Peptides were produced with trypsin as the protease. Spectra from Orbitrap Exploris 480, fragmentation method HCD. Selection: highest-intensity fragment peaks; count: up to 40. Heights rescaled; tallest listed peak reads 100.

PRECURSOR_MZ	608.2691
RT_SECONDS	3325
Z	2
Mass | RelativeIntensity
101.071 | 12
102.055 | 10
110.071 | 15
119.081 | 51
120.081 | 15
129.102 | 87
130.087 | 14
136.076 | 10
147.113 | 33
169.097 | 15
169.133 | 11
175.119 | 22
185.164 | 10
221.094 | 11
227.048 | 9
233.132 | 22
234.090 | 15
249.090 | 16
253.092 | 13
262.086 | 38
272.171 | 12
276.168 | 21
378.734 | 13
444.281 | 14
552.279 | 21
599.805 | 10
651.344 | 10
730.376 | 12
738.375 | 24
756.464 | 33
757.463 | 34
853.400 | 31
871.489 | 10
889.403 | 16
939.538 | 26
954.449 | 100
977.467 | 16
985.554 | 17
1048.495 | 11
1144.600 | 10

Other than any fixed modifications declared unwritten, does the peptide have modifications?
Yes, list carbamidomethylation on C2.

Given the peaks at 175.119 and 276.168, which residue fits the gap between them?
The distance between the peaks is 101.049, which fits the residue mass of threonine (T), 101.048.

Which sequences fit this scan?
TC[Carbamidomethyl]TDSVFETR
Confidence: 0.99

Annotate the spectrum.
102.055 = imm(E) | 120.081 = imm(F) | 175.119 = y1+ | 234.090 = a2+ | 262.086 = b2+ | 276.168 = y2+ | 552.279 = y4+ | 651.344 = y5+ | 738.375 = y6+ | 853.400 = y7+ | 954.449 = y8+

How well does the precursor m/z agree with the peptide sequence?
Error -0.1 ppm vs. calculated m/z 608.2692.

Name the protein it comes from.
UvrABC system protein C (uvrC, Q1MIX8, Rhizobium johnstonii), residues 204 to 213; it is shared, with other genes numbering 1.

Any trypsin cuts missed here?
No missed sites.